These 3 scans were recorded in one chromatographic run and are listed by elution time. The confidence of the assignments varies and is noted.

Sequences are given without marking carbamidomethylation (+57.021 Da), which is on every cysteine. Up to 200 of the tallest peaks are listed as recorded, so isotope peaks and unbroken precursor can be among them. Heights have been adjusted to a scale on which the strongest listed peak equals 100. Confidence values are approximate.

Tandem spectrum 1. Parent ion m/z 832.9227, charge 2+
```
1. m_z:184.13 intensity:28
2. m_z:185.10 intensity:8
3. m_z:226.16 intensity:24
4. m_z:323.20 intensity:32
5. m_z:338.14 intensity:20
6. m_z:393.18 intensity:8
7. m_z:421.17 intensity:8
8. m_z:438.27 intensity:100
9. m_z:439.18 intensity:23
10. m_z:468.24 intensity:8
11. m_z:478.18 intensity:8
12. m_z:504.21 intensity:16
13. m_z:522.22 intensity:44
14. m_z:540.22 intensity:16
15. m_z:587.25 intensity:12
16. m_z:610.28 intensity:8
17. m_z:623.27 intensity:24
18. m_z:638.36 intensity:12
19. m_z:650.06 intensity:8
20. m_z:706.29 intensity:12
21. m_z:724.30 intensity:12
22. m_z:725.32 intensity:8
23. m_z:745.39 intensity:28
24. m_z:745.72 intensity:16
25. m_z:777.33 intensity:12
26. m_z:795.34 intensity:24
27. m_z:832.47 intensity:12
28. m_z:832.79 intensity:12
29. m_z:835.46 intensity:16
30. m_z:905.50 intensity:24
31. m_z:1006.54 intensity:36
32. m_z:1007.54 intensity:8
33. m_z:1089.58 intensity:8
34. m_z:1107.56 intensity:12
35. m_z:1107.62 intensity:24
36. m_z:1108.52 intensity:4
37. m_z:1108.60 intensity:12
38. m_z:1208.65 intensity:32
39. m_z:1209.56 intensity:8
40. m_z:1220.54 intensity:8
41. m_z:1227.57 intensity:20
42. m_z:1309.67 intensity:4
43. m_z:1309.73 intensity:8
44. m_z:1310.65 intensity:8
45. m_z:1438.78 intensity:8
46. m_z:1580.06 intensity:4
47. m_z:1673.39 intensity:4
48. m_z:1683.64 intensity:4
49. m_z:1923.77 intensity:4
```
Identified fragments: y4 = 438.27, y6 = 638.36, y9 = 905.50, y10 = 1006.54, y11 = 1107.62, y12 = 1208.65, y13 = 1309.67, b12 = 1227.57, y11-H2O = 1089.58, b3-H2O = 338.14, b4-H2O = 439.18, b5-H2O = 540.22, b12-H2O = 1209.56, y10 isotope = 1007.54
Possible sequences:
1. EPETTTTAPVAEPPKP, 0.90

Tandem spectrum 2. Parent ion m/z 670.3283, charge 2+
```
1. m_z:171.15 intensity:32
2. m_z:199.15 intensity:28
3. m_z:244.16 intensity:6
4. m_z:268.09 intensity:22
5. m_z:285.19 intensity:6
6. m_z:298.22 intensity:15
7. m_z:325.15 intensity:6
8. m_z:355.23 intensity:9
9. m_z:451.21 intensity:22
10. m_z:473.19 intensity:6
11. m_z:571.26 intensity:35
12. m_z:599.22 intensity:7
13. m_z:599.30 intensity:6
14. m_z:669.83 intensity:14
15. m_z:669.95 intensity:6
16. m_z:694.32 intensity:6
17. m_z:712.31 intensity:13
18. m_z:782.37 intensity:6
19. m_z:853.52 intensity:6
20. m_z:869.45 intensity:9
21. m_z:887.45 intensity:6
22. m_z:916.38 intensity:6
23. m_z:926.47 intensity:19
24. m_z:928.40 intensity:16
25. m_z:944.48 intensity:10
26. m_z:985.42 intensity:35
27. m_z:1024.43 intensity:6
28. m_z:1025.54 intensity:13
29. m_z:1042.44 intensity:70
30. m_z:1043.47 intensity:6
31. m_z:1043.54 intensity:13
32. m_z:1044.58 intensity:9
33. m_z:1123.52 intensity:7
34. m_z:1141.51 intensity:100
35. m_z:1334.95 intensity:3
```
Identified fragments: y2 = 244.16, y8 = 928.40, y9 = 985.42, y10 = 1042.44, y11 = 1141.51, y11^2+ = 571.26, y6-H2O = 694.32, y9-H3PO4 = 887.45, y10-H2O = 1024.43, y11-H3PO4 = 1043.54, a2 = 171.15
Possible sequences:
1. VVVGGSELTSS(ph)PK, 0.50
2. VVVGGSELTS(ph)SPK, 0.20
3. VVVGGSELT(ph)SSPK, 0.10
4. other, 0.20
Too few site-determining ions to place the modification firmly.

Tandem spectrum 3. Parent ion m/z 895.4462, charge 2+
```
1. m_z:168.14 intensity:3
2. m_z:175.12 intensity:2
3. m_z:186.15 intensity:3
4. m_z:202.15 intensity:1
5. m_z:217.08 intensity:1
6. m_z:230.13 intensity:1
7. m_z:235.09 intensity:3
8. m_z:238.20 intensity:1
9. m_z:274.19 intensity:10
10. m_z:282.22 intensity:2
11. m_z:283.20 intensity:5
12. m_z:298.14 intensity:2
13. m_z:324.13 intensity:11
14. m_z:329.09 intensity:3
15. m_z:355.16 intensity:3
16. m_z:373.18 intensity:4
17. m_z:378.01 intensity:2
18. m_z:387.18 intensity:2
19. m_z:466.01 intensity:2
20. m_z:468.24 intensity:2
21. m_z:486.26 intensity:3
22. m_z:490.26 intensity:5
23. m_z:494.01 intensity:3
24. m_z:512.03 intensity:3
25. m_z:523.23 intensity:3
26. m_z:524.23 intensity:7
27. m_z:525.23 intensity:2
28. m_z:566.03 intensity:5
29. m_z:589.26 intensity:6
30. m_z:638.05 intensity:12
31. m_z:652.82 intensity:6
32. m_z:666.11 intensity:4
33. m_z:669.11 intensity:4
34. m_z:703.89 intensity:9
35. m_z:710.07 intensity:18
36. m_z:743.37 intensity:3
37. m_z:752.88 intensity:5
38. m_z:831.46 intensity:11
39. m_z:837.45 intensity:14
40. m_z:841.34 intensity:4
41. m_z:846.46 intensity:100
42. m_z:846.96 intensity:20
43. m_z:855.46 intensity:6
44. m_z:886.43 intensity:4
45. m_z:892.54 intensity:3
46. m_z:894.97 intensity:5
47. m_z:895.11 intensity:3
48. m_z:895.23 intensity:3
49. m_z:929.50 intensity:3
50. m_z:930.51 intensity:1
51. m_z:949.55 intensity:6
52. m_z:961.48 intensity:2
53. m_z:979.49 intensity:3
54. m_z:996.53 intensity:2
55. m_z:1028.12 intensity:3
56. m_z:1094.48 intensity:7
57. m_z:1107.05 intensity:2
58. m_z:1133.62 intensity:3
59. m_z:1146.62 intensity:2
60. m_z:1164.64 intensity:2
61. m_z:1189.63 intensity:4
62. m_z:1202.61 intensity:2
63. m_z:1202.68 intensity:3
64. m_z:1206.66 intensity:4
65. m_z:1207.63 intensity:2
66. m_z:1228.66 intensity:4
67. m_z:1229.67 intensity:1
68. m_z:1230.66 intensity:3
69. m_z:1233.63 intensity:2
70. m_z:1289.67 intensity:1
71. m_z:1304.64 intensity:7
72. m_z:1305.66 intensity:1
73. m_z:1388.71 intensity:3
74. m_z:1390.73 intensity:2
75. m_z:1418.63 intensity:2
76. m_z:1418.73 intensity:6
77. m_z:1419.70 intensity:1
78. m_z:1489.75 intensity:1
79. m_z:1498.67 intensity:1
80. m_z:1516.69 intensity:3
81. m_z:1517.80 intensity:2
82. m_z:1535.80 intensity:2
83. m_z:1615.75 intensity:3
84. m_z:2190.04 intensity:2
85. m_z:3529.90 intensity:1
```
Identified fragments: y1 = 175.12, y2 = 274.19, y4 = 490.26, y7 = 841.34, y9 = 1094.48, y11 = 1304.64, y11^2+ = 652.82, y13^2+ = 752.88, b4 = 373.18, b5 = 486.26, b9 = 949.55, b11 = 1133.62, b14 = 1516.69, b15 = 1615.75, y7-H3PO4 = 743.37, y9-H3PO4 = 996.53, y11-H3PO4 = 1206.66, y13-H3PO4^2+ = 703.89, b4-H2O = 355.16, b5-H2O = 468.24, b13-H3PO4 = 1289.67, b14-H3PO4 = 1418.73, b14-H2O = 1498.67, b15-H3PO4 = 1517.80, precursor-H3PO4^2+ = 846.46, precursor-H2O^2+ = 886.43, precursor-H3PO4^2+ isotope = 846.96
Possible sequences:
1. AVDSLPLPRPSS(ph)SEVR, 0.80
2. AVDSLPLPRPS(ph)SSEVR, 0.15
Too few site-determining ions to place the modification firmly.

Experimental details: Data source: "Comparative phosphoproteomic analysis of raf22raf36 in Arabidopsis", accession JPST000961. The biological source of the sample is Arabidopsis thaliana. Digested with trypsin. Note that the instrument was TripleTOF 5600.